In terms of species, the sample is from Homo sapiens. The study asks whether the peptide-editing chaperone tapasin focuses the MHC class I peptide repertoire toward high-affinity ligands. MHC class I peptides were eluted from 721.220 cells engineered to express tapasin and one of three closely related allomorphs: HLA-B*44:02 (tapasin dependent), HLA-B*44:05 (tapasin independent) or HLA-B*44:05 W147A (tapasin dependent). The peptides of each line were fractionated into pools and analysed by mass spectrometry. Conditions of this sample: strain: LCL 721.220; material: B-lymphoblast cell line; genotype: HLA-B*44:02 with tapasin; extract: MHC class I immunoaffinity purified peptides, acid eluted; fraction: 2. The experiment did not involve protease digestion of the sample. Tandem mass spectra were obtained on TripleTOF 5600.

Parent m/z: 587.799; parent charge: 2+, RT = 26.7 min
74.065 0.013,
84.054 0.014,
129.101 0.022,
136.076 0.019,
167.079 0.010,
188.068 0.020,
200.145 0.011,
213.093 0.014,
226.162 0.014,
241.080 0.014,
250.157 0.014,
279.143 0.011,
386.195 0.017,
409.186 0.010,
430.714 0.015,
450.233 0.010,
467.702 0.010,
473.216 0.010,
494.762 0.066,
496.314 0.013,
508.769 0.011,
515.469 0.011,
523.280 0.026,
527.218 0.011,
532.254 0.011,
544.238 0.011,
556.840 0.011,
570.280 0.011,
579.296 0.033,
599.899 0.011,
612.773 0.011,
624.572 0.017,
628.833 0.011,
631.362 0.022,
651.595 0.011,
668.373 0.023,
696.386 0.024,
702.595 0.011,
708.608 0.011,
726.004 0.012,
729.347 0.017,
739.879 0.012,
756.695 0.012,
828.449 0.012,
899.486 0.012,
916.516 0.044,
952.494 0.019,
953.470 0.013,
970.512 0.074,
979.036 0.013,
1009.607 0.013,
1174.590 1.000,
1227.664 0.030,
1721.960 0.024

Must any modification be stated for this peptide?
No, none to report.

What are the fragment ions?
631.362 y5
916.516 y7
523.280 y8^2
544.238 b4
386.195 b6^2
970.512 b8
899.486 y7-17
241.080 b2-18
527.218 b4-17
952.494 b8-18
953.470 b8-17
579.296 parent-17^2

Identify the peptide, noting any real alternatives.
EEERARAKW
How sure: 99%

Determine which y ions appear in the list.
y5, y7 and y8.